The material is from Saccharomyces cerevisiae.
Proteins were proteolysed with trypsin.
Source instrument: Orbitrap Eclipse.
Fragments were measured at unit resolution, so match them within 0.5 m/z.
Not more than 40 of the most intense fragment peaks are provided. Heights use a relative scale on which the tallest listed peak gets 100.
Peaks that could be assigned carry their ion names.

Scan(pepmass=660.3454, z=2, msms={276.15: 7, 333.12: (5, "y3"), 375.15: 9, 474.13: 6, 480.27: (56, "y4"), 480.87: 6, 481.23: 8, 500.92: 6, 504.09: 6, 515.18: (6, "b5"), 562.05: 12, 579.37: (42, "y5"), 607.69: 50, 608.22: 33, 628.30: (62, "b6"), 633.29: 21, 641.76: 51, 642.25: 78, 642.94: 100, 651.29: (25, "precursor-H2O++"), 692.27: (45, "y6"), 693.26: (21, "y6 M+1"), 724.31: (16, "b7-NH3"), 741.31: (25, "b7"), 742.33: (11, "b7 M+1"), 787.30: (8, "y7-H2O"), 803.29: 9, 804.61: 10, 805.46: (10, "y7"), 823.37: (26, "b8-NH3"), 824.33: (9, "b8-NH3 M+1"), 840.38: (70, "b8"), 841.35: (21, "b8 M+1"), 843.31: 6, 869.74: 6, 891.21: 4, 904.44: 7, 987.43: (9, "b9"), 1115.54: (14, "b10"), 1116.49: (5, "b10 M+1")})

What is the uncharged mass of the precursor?
The expression (m/z − 1.00728) × 2 evaluates to 1318.676 Da.

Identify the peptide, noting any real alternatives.
VEDGNILVFQVS (very high, 99%)